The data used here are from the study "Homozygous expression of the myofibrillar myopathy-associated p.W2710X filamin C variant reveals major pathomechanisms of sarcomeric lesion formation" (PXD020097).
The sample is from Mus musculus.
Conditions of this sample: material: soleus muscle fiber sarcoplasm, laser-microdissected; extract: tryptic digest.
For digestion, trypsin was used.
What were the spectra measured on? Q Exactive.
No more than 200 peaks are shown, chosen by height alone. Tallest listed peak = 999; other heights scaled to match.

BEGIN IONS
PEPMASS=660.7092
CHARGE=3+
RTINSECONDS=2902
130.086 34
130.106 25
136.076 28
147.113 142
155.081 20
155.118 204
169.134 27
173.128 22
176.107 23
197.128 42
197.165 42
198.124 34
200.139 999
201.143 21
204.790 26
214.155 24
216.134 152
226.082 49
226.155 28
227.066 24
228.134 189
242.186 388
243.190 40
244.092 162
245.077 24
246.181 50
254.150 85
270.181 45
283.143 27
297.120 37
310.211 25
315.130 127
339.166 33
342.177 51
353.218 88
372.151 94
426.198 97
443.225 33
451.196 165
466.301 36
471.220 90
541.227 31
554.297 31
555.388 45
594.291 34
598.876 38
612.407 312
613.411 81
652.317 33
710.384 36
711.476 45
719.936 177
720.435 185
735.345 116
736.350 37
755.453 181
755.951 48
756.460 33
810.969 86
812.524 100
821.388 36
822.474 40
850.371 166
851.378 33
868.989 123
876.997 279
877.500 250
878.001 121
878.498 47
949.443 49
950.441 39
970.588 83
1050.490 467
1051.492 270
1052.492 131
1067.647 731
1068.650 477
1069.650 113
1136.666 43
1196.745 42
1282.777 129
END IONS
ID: [Carbamidomethyl]-AVNEAGVSKPSATVGPVIVK, 0.70
Precursor neutral mass: 1979.106 Da
Annotated peaks: y1 (147.113) | y2 (246.181) | y5 (555.388) | y6 (612.407) | y7 (711.476) | y8 (812.524) | y10 (970.588) | y11 (1067.647) | y13 (1282.777) | y15 2+ (719.936) | y16 2+ (755.453) | y18 2+ (876.997) | b2 (228.134) | b3 (342.177) | b4 (471.220) | y1-NH3 (130.086) | y17-H2O 2+ (810.969) | a2 (200.139) | a4 (443.225) | internal GP (155.081) | internal PV-CO (169.134) | internal PV (197.128) | internal SK-H2O (198.124) | internal SK (216.134) | internal NE-H2O (226.082) | internal KP (226.155) | internal NE (244.092) | internal VGP (254.150) | internal NEA-H2O (297.120) | internal PVI (310.211) | internal NEA (315.130) | internal VGPV (353.218) | internal NEAG (372.151) | a2 13C (201.143) | y6 13C (613.411) | y15 2+ 13C (720.435) | y16 2+ 13C (755.951) | y18 2+ 13C (877.500) | y18 2+ 13C2 (878.001) | y18 2+ 13C3 (878.498) | y11 13C (1068.650) | y11 13C2 (1069.650)